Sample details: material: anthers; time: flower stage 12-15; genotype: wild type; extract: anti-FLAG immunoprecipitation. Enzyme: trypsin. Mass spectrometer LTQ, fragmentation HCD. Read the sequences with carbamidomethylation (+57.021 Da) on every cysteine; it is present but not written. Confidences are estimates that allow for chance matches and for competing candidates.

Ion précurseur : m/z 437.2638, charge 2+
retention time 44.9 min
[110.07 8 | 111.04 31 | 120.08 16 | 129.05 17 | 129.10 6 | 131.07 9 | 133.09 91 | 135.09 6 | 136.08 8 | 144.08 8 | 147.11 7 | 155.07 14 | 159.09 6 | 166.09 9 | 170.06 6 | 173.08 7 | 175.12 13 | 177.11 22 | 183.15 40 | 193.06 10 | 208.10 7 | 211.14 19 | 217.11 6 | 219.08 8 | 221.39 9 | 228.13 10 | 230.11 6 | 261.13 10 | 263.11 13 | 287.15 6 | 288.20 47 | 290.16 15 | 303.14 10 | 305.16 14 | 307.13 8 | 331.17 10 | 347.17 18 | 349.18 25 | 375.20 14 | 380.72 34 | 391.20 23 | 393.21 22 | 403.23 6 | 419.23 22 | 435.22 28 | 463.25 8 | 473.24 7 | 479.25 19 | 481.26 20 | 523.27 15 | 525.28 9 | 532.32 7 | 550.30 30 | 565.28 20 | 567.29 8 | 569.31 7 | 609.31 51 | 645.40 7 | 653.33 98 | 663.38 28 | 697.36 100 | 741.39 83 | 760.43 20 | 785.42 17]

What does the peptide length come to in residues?
Its length is 7 residues.

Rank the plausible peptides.
IPLFDLR
Estimated probability: 99%

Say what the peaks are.
mz,ion
120.08,Imm-F
175.12,y1
183.15,a2
211.14,b2
288.20,y2
380.72,y6(2+)
403.23,y3
550.30,y4
663.38,y5
760.43,y6

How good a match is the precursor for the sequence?
Since the calculated m/z is 437.2633, the error works out to +1.2 ppm.

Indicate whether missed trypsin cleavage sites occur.
None were missed.

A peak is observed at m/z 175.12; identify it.
m/z 175.12 is due to y1, that is, the last residue (R), charge 1+.

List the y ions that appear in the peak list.
y1, y2, y3, y4, y5 and y6.